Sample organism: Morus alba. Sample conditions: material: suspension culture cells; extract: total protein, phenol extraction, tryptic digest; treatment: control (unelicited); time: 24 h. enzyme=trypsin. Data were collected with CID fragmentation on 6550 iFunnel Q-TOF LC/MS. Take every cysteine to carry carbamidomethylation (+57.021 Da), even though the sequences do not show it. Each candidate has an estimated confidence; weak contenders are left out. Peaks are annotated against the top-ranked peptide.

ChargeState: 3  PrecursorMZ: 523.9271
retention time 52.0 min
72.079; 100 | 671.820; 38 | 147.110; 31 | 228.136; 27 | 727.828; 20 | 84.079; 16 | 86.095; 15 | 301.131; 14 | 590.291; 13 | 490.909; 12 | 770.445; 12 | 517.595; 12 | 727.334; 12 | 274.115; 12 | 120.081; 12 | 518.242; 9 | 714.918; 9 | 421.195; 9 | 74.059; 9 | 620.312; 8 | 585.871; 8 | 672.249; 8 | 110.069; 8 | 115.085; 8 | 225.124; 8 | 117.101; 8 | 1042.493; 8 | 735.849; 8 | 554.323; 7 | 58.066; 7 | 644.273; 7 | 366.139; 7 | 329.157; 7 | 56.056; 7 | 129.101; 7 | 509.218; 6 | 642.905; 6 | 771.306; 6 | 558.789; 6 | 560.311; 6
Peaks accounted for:
147.110 → y1 +K
74.059 → y1²⁺
554.323 → y4 +FFI
1042.493 → y8
590.291 → y9²⁺ +H
671.820 → y10²⁺ +Y
735.849 → y11²⁺ +Q
228.136 → b2 +VQ
329.157 → b5²⁺ +YHE
129.101 → y1-H2O
727.334 → y11-NH3²⁺
518.242 → p-NH3³⁺
301.131 → int. YH
72.079 → immonium V
86.095 → immonium L/I
110.069 → immonium H
120.081 → immonium F
Best match: VQYHEETEFFIK
Confidence in the match: 0.99
Modified residues: none | Calculated mass: 1568.7511 Da | Precursor error: +5.3 ppm | Intensity explained: 61% | Bond coverage: 7 of 11 | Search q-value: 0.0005 | Protein: DNA-damage-repair/toleration protein (L484_006170, W9QKH1) | Position in protein: 269-280 | Measured neutral mass: 1568.759 Da | Order not shown by the fragments: E6-E8, F9-I11